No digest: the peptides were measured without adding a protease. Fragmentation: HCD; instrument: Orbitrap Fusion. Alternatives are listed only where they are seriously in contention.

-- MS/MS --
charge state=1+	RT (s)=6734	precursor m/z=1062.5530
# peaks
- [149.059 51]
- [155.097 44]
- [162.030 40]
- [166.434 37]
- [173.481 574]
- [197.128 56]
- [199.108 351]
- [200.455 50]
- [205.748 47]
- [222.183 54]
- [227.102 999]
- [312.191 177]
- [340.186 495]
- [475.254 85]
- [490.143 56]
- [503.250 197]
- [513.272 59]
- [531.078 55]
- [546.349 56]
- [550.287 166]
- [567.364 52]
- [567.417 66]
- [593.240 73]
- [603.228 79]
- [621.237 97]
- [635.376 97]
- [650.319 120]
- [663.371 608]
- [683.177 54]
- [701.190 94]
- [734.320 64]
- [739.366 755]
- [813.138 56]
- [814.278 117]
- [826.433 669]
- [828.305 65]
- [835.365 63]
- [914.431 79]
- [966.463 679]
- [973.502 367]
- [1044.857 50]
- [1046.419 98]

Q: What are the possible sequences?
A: (pyro)-QLVPEIYFA, 0.99

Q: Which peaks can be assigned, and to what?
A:
- 513.272: y4
- 739.366: y6
- 550.287: b5
- 663.371: b6
- 826.433: b7
- 973.502: b8
- 197.128: a2
- 635.376: a6
- 340.186: internal-PEI
- 503.250: internal-PEIY
- 650.319: internal-PEIYF

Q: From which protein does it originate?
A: E3 ubiquitin-protein ligase UBR1 (UBR1, Q8IWV7), residues 45 to 53.

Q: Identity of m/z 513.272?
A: m/z 513.272 is assigned as y4, that is, the last 4 residues (IYFA), charge 1+.

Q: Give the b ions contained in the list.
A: b5, b6, b7 and b8.